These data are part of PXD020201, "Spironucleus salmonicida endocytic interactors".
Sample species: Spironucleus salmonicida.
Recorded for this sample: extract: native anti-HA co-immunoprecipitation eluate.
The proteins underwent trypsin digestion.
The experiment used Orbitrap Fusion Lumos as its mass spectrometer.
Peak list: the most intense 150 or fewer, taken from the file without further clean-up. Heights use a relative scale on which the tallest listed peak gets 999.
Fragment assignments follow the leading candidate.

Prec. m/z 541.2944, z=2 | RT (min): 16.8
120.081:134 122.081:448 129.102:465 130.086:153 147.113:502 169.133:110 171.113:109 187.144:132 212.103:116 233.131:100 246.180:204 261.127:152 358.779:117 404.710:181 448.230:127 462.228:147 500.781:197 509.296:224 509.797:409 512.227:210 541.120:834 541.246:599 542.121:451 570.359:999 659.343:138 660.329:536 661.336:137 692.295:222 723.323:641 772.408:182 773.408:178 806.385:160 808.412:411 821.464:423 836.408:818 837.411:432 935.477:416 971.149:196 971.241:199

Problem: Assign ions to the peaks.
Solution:
mz,ion
570.359,y5
836.408,b7
723.323,b6
147.113,y1
129.102,y1-H2O
837.411,b7 iso1
821.464,y7
935.477,b8
808.412,a7
509.296,precursor-CH4SO^2+
512.227,b4
246.180,y2
772.408,b7-CH4SO
773.408,b7-CH4SO iso1
130.086,y1-NH3
261.127,b2
448.230,b4-CH4SO
212.103,internal PN
233.131,a2

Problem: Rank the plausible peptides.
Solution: M[Oxidation]LNHPNIVK (0.99)

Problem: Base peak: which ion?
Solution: mz=570.359; ion=y5; description=the last 5 residues (PNIVK), charge 1+

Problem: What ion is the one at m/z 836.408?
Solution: m/z 836.408 is due to b7, that is, the first 7 residues (MLNHPNI), charge 1+.